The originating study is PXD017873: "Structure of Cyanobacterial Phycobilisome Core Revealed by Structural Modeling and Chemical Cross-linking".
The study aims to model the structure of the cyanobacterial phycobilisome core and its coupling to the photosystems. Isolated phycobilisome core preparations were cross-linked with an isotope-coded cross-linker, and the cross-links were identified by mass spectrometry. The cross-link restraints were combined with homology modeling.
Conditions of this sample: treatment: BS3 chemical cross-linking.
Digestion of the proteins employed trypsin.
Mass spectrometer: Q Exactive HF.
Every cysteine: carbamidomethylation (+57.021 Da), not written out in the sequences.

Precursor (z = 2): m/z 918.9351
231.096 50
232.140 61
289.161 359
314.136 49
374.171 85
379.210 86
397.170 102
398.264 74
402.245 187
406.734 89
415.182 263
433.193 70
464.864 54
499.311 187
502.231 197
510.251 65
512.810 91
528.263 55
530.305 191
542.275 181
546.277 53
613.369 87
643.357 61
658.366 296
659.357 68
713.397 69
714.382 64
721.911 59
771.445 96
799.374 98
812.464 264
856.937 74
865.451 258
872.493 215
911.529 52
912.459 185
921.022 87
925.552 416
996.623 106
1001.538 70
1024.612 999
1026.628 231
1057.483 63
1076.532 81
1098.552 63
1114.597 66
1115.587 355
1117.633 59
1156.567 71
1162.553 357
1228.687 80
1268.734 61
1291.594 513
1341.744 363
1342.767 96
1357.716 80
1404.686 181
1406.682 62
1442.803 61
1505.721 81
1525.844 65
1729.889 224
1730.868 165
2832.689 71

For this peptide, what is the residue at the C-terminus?
Arginine, symbol R.

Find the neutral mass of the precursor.
Neutral mass = 2 × (m/z − 1.00728) = 1835.856 Da.

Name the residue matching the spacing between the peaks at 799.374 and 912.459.
Observed difference: 113.085. Matching residue: leucine or isoleucine (L/I). Residue mass: 113.084.

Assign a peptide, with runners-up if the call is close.
ETTTLESYLQEYFGR
How sure: secure
Other candidates: n/a

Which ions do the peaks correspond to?
b(2) at 231.096, y(2) at 232.140, b(3)-H2O at 314.136, y(3) at 379.210, b(4)-H2O at 415.182, b(4) at 433.193, b(5)-H2O at 528.263, y(4) at 542.275, b(5) at 546.277, y(6) at 799.374, y(7) at 912.459, y(9) at 1162.553, y(10) at 1291.594, y(11) at 1404.686, y(12) at 1505.721

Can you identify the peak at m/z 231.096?
The identity of the m/z 231.096 peak is b(2): the first 2 residues (ET), charge 1+.